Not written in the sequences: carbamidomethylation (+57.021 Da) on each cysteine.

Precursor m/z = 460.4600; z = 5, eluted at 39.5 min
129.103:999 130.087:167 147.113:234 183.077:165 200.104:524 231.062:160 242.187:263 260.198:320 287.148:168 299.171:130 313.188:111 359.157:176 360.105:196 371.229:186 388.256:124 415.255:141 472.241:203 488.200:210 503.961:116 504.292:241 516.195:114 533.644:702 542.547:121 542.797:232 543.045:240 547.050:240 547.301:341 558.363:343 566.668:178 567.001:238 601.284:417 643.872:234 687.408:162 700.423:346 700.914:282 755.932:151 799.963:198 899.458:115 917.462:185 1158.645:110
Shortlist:
#1 [+43.0058]-RGLTSVINQKLKDDEVAQLK [fairly confident, 90%]
Mods: carbamylation on the N-terminus
Chemical formula: C98H172N30O33
Share of listed intensity explained: 46%
Bonds covered: 8 of 19
From protein: L-lactate dehydrogenase B chain (LDHB, P07195)
Location: 299-318
Neutral mass: 2297.264 Da
Order not shown by the fragments: R1-Q9, L11-K12, V16-A17
Peak annotations: 129.103 y1-H2O, 130.087 y1-NH3, 147.113 y1, 242.187 y2-H2O, 260.198 y2, 299.171 internal VAQ, 313.188 internal AQL, 359.157 internal KDD, 360.105 internal DDE, 371.229 y3-NH3, 388.256 y3, 472.241 internal LKDD, 488.200 internal KDDE, 558.363 y5, 643.872 y11++, 687.408 y6, 899.458 y8-H2O, 917.462 y8, 1158.645 y10

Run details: Source organism: Homo sapiens. The method of fragmentation was HCD.